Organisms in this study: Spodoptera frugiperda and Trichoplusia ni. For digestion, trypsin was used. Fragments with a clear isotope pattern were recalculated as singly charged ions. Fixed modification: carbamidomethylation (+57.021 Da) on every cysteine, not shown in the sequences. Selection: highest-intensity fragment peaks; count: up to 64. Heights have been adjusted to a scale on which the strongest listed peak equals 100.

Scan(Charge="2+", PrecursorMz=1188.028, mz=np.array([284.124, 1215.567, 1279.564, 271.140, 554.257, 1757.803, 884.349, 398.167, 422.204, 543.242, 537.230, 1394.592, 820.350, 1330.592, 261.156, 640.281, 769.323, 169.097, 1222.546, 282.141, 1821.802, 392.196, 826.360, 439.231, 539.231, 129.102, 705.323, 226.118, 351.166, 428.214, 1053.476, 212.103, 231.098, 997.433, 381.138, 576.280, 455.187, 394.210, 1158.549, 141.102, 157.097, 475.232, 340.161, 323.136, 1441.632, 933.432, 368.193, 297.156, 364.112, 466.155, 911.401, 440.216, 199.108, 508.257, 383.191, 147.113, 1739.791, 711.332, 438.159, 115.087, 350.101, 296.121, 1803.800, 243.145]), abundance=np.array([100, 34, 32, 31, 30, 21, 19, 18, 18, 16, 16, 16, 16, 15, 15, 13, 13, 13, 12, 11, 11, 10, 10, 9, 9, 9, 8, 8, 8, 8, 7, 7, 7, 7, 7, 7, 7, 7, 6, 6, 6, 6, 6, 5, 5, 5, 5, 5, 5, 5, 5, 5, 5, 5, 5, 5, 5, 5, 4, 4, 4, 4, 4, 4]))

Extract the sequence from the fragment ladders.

The precursor ion (m/z 1188.028, charge 2+) has a neutral mass of 2374.041 Da.

y ladder, read from the C-terminal end, beginning with water plus a proton (19.018):
y1 147.113: +128.095 = K
y2 261.156: +114.043 = N
y3 392.196: +131.040 = M
y4 539.231: +147.035 = M(+15.99)
y5 640.281: +101.050 = T
y6 769.323: +129.042 = E
y7 884.349: +115.026 = D
y8 997.433: +113.084 = L/I
y10 1222.546: +225.113 = a gap that may be P + Q (this step gives no order)
y11 1279.564: +57.018 = G
y12 1394.592: +115.028 = maybe D
y(n) 1821.802: +427.210 = a gap of unknown composition
Interval from the last y ion to the full peptide (MH+): 553.25 = a gap of unknown composition

From the N-terminus, the b series, with one proton (1.007) as its origin:
b(n) 157.097: +156.090 = a gap that may be R, or G + V (this step gives no order)
b(n) 271.140: +114.043 = N
b(n) 368.193: +97.053 = P
b(n) 439.231: +71.038 = A
b(n) 554.257: +115.026 = D

That gives [gap 156.090]NPAD[gap 427.210][gap 115.028]G[gap 225.113]LDETM[Oxidation]MNK; these steps do not settle the rest. L = Leu or Ile.

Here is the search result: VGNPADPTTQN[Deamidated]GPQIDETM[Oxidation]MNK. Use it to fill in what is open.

VG weighs 156.090, for the gap of 156.090.
PTTQ weighs 427.207, for the gap of 427.210.
N[Deamidated] weighs 115.027, for the gap of 115.028.
PQ weighs 225.111, for the gap of 225.113.
The peptide's calculated mass is 2374.042 Da.

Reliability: 0.95
Fragment ions: 129.102 -> a2; 141.102 -> int. PA-CO; 147.113 -> y1; 157.097 -> b2; 169.097 -> int. PA; 199.108 -> int. PT; 212.103 -> int. NP; 226.118 -> int. PQ; 231.098 -> int. ET; 243.145 -> a3; 261.156 -> y2; 271.140 -> b3; 284.124 -> int. PAD; 340.161 -> int. GNPA; 351.166 -> b4-NH3; 368.193 -> b4; 392.196 -> y3; 398.167 -> int. NPAD; 422.204 -> b5-NH3; 428.214 -> int. PTTQ; 439.231 -> b5; 475.232 -> y4-CH4SO; 537.230 -> b6-NH3; 539.231 -> y4; 543.242 -> int. PTTQN[Deamidated]; 554.257 -> b6; 576.280 -> y5-CH4SO; 640.281 -> y5; 705.323 -> y6-CH4SO; 769.323 -> y6; 820.350 -> y7-CH4SO; 884.349 -> y7; 911.401 -> y16++; 933.432 -> y8-CH4SO; 997.433 -> y8; 1158.549 -> y10-CH4SO; 1215.567 -> y11-CH4SO; 1222.546 -> y10; 1279.564 -> y11; 1330.592 -> y12-CH4SO; 1394.592 -> y12; 1757.803 -> y16-CH4SO; 1803.800 -> y16-H2O; 1821.802 -> y16